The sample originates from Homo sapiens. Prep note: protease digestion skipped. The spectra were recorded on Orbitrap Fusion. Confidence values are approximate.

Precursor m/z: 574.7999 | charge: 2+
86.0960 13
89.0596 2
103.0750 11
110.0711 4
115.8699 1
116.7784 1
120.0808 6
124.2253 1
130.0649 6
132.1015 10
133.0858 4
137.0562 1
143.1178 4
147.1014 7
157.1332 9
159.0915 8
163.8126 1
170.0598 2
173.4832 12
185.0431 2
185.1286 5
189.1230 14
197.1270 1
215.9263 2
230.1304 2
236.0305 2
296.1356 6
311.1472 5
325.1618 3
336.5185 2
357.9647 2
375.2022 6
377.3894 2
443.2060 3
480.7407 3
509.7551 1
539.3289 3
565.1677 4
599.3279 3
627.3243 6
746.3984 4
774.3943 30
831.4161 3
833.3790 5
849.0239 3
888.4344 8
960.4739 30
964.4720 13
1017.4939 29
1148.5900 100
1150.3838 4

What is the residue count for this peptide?
10 residues in total.

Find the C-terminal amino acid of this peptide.
Leucine or isoleucine, i.e. L/I.

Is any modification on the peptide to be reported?
No modifications to list.

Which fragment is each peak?
y1 +L (132.1015) | y2 +G (189.1230) | y3 +W (375.2022) | y8 (964.4720) | b2 +AL (185.1286) | b6 (627.3243) | b7 +F (774.3943) | b8 +W (960.4739) | b8(2+) (480.7407) | b9 +G (1017.4939) | a2 (157.1332) | a6 (599.3279) | a7 (746.3984) | precursor (1148.5900) | int. ASH (296.1356) | int. ASHF (443.2060) | imm. L/I (86.0960) | imm. H (110.0711) | imm. F (120.0808) | imm. W (159.0915)

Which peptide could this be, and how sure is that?
ALASHFFWGL - 99%

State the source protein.
Ethanolamine kinase 1 (ETNK1, Q9HBU6), residues 403 to 412; number of other genes with the same peptide: 1.

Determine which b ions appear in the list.
b2, b6, b7, b8 and b9.